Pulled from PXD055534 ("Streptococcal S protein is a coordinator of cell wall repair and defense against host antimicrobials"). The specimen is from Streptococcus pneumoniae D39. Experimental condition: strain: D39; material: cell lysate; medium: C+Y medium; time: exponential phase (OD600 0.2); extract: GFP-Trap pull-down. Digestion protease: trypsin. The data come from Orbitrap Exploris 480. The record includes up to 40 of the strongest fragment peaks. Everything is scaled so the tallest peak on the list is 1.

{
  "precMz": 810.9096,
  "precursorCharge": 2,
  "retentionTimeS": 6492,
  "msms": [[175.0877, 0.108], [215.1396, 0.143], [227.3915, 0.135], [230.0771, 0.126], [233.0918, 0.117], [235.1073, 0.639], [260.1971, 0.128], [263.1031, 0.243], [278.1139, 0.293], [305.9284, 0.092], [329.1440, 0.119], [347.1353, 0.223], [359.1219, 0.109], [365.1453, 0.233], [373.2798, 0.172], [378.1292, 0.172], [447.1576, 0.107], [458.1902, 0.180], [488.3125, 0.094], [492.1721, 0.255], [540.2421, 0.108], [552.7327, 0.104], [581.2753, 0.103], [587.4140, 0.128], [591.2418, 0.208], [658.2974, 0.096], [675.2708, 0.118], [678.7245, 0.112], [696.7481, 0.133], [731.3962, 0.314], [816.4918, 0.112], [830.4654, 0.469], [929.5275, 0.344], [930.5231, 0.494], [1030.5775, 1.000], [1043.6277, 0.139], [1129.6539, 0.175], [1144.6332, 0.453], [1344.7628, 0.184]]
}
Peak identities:
y_9: 1030.5775
a_2: 235.1073
y_7: 830.4654
y_8: 929.5275
y_6: 731.3962
b_4: 492.1721
b_2: 263.1031
b_5: 591.2418
int. VNED: 458.1902
y_10: 1129.6539
y_3: 373.2798
b_3: 378.1292
y_2: 260.1971
int. DN: 230.0771
int. DNV: 329.1440
b_6-NH3: 675.2708
int. NED: 359.1219
y_4: 488.3125
Call: DFDNVTVVNEDILK
Confidence: 99%
Mods: none | Share of listed intensity explained: 57% | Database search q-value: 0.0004 | Neutral mass: 1619.805 Da